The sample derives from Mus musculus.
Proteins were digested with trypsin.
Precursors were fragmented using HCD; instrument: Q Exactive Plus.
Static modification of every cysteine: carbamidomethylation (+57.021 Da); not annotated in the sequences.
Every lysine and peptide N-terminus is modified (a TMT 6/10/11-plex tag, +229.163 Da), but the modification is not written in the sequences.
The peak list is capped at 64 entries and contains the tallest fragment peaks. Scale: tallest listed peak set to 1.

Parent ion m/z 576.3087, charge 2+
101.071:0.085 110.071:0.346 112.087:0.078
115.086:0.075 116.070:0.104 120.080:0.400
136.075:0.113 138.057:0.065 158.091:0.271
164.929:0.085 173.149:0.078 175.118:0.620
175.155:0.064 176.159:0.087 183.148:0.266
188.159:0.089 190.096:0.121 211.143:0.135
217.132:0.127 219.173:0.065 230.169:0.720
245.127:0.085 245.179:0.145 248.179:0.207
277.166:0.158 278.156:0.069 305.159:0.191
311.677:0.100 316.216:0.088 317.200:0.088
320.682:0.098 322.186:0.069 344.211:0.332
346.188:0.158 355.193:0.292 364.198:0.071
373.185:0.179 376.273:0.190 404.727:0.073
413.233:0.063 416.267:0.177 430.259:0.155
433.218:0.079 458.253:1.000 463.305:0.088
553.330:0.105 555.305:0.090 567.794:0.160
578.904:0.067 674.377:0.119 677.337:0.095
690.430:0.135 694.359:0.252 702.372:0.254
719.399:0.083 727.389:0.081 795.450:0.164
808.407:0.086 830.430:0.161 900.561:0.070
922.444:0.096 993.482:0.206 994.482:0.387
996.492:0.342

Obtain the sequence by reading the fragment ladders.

The precursor m/z of 576.3087 at charge 2+ translates to a neutral mass of 1150.603 Da.

y ions read from the C-terminal end; the starting point is water plus a proton (19.018):
y1 175.118: +156.100 = R
y2 322.186: +147.068 = F
y? 694.359: +372.173 = possibly W + W
y? 808.407: +114.048 = N
Gap from the last y ion to MH+: 343.20 = N with the terminal +229.16

Start at 1.007 (a proton) and follow the b series from the N-terminus:
b1 344.211: +343.204 = N with the terminal +229.16
b2 458.253: +114.042 = N
b3 555.305: +97.052 = P
b4 702.372: +147.067 = F
b5 830.430: +128.058 = Q
Difference between MH+ less water and the last b ion: 303.17 = a mass that would fit F + R

The matched peptide is NNPFQFR, calculated mass 1150.609 Da.

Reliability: almost certain, 99%
Assigned peaks: imm(Q) at 101.071; imm(R-NH3) at 112.087; imm(F) at 120.080; y1-NH3 at 158.091; y1 at 175.118; cleaved tag at 230.169; y2-NH3 at 305.159; a1 at 316.216; y2 at 322.186; b1 at 344.211; int PFQ at 373.185; a2 at 430.259; y3-NH3 at 433.218; b2 at 458.253; b3 at 555.305; p-NH3 2+ at 567.794; a4 at 674.377; y5-NH3 at 677.337; y5 at 694.359; b4 at 702.372; y6 at 808.407; b5 at 830.430